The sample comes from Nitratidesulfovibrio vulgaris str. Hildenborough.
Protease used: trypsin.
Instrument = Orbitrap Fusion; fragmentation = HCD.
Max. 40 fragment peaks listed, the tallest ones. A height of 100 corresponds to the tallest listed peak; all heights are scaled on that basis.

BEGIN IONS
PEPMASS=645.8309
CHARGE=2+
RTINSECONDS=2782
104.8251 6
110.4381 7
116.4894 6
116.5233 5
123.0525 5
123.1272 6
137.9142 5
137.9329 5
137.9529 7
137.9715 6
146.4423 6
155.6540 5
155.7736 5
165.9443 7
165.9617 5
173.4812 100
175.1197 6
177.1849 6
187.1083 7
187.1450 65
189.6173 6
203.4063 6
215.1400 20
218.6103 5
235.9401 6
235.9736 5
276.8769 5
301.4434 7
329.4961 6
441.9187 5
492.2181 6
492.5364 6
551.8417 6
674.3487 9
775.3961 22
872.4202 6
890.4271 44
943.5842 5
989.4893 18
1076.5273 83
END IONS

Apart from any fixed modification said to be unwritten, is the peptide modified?
None to report.

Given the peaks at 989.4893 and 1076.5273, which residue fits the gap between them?
They sit 87.0380 apart, and that matches serine (S) (residue mass 87.0320).

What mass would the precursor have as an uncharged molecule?
Neutral mass: 1289.647 Da; formula: (m/z − 1.00728) × 2.

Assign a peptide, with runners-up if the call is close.
TLSVDTAEDLAR - almost certain, 99%

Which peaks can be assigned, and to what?
1076.53 -> y10, 187.15 -> a2, 890.43 -> y8, 775.40 -> y7, 215.14 -> b2, 989.49 -> y9, 674.35 -> y6, 187.11 -> int SV, 872.42 -> y8-H2O, 175.12 -> y1